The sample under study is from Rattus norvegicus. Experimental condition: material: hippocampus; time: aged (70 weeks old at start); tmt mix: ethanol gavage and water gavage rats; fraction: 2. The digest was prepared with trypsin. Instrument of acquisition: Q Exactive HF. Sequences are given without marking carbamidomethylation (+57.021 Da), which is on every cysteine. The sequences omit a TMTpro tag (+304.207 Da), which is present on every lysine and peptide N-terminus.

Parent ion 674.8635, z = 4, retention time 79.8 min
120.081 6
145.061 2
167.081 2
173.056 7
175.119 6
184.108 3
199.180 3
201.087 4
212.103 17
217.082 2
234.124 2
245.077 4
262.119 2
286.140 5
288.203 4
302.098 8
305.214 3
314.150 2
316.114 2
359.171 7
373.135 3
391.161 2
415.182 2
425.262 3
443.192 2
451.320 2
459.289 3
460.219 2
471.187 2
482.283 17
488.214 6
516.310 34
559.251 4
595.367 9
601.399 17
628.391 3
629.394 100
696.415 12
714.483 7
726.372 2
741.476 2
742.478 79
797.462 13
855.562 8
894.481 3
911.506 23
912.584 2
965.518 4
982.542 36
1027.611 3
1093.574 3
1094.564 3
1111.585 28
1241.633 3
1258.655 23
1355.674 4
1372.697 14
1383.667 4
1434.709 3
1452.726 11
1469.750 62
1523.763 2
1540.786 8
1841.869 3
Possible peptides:
  PGGLLLGDEAPNFEANTTIGHIR (confidence 0.99)
Monoisotopic mass: 2695.4254 Da | Bond coverage: 21 of 22 | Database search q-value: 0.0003
Fragment assignments: y(1) at 175.119, y(2) at 288.203, y(3) at 425.262, y(4) at 482.283, y(5) at 595.367, y(6) at 696.415, y(7) at 797.462, y(8) at 911.506, y(9) at 982.542, y(10) at 1111.585, y(11) at 1258.655, y(12) at 1372.697, y(13) at 1469.750, y(14) at 1540.786, y(17) at 1841.869, b(2) at 459.289, b(3) at 516.310, b(4) at 629.394, b(5) at 742.478, b(6) at 855.562, b(7) at 912.584, b(8) at 1027.611, y(8)-17 at 894.481, y(9)-17 at 965.518, y(10)-18 at 1093.574, y(10)-17 at 1094.564, y(11)-17 at 1241.633, y(12)-17 at 1355.674, y(13)-17 at 1452.726, y(13)-18^2+ at 726.372, y(14)-17 at 1523.763, a(4) at 601.399, a(5) at 714.483, int. GD-28 at 145.061, int. GD at 173.056, int. PN-28 at 184.108, int. EA at 201.087, int. PN at 212.103, int. DE-28 at 217.082, int. NF-28 at 234.124, int. DE at 245.077, int. NF at 262.119, int. LGD at 286.140, int. GDE at 302.098, int. DEA at 316.114, int. PNF at 359.171, int. GDEA at 373.135, int. NFE at 391.161, int. LGDE at 415.182, int. PNFE at 488.214, int. PNFEA at 559.251, F immonium at 120.081, cleaved tag at 305.214